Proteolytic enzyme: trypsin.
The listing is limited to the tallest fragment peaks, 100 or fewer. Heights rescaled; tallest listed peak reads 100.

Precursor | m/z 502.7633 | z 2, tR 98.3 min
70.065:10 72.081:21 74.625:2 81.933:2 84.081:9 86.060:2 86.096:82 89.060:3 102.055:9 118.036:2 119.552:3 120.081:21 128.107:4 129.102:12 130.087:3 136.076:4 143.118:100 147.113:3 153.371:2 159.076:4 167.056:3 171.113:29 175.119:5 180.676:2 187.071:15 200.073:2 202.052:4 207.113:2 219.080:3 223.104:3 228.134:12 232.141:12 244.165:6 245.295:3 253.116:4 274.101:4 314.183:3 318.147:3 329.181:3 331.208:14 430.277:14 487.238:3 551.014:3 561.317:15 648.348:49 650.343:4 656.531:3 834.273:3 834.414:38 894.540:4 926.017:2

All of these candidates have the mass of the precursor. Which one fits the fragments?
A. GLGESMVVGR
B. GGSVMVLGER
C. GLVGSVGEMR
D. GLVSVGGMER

A

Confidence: 99%
Peaks accounted for: 72.081 imm(V), 86.096 imm(L/I), 102.055 imm(E), 143.118 a2, 159.076 int. GE-CO, 171.113 b2, 175.119 y1, 187.071 int. GE, 219.080 int. SM, 228.134 b3, 232.141 y2, 274.101 int. GES, 314.183 y3-NH3, 318.147 int. SMV, 331.208 y3, 430.277 y4, 561.317 y5, 648.348 y6, 834.414 y8